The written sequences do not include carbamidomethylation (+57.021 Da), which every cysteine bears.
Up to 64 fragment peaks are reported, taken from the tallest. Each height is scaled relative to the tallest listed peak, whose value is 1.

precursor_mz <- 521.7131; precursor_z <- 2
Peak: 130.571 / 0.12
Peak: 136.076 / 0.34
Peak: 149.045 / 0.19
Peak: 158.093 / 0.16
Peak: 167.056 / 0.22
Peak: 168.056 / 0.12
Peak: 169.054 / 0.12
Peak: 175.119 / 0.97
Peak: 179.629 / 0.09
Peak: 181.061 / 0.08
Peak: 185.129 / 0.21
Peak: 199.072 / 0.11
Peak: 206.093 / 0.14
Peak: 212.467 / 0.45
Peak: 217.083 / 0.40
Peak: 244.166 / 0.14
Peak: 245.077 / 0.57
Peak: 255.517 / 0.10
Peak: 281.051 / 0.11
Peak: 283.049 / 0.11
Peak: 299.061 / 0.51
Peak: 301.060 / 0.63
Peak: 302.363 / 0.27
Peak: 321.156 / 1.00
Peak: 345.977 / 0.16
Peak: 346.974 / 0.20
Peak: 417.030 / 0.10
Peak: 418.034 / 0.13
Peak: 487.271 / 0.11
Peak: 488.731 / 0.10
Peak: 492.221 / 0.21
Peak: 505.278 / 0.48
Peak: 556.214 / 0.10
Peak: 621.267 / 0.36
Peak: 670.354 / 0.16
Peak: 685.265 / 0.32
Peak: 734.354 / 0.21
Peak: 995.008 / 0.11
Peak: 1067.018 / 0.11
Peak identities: 175.119 -> y1 +R; 556.214 -> y4 +M[+15.9949]SM[+15.9949]; 685.265 -> y5 +E; 245.077 -> b2 +DE; 158.093 -> y1-NH3; 492.221 -> y4-CH4SO; 621.267 -> y5-CH4SO; 734.354 -> y6-CH4SO; 217.083 -> a2
Leading candidate: DEIEM[+15.9949]SM[+15.9949]R
Conf.: high, 99%
Next best: none in contention
Mods: oxidation on M5 and oxidation on M7
Precursor mass error: +0.9 ppm
Backbone bonds with an ion: 4 of 7
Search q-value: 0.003
Protein match: L-lactate dehydrogenase (cytochrome) (CYB2, P00175)
Protein positions: 536-543
Organism: Saccharomyces cerevisiae
Neutral mass: 1041.412 Da
Order not fixed by the main ion series: D1-E2, M5-M7

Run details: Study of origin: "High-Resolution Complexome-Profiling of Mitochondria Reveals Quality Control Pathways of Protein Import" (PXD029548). The material is from Saccharomyces cerevisiae. Mitochondria (1 mg) isolated by differential centrifugation, solubilised in 1% digitonin, separated by blue native gradient PAGE, cryo-sliced (300 µm); slices digested and analysed by LC-MS/MS on an Orbitrap Exploris 480. The enzyme used for digestion was trypsin. MS/MS acquired on Orbitrap Exploris 480.